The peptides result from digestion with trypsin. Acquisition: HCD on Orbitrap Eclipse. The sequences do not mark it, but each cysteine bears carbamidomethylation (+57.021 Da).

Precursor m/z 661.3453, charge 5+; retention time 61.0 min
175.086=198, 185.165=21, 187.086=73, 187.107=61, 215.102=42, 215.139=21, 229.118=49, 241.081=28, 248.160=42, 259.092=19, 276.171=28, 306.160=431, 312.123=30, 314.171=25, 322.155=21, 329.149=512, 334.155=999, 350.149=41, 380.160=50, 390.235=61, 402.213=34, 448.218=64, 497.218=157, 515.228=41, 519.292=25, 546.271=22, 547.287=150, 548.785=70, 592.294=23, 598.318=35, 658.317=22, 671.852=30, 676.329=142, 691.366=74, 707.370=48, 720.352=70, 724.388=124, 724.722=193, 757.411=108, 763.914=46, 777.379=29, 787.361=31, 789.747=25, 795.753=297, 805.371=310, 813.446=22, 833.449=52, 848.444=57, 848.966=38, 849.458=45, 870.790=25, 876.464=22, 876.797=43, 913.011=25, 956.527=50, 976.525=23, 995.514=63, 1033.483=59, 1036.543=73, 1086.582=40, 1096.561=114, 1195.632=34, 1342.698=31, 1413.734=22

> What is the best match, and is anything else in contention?
* KFGDVEEIDVVCSKAVLAFVTFKQSDAATK | 99%

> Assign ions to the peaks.
187.11 is y(4)-17^2; 215.10 is int. DV; 229.12 is int. VE; 241.08 is int. EE-18; 248.16 is y(2); 259.09 is int. EE; 276.17 is b(2); 314.17 is int. DVV; 390.24 is y(4); 448.22 is b(4); 519.29 is a(5); 547.29 is b(5); 548.79 is y(10)^2; 592.29 is y(6); 598.32 is y(11)^2; 658.32 is b(6)-18; 671.85 is y(12)^2; 676.33 is b(6); 691.37 is y(19)^3; 707.37 is y(13)^2; 720.35 is y(7); 724.39 is y(20)^3; 724.72 is y(20)^3+i; 757.41 is y(21)^3; 763.91 is y(14)^2; 777.38 is a(7); 787.36 is b(7)-18; 795.75 is y(22)^3; 805.37 is b(7); 813.45 is y(15)^2; 833.45 is y(23)^3; 848.44 is y(8); 848.97 is y(16)^2; 876.46 is y(24)^3; 876.80 is y(24)^3+i; 913.01 is y(17)^2; 956.53 is y(18)^2; 995.51 is y(9); 1033.48 is b(9); 1036.54 is y(19)^2; 1096.56 is y(10); 1195.63 is y(11); 1342.70 is y(12); 1413.73 is y(13)

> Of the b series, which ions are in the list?
b2, b4, b5, b6, b7 and b9.

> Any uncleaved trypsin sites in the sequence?
After K1, K14 and K23; 3 in total.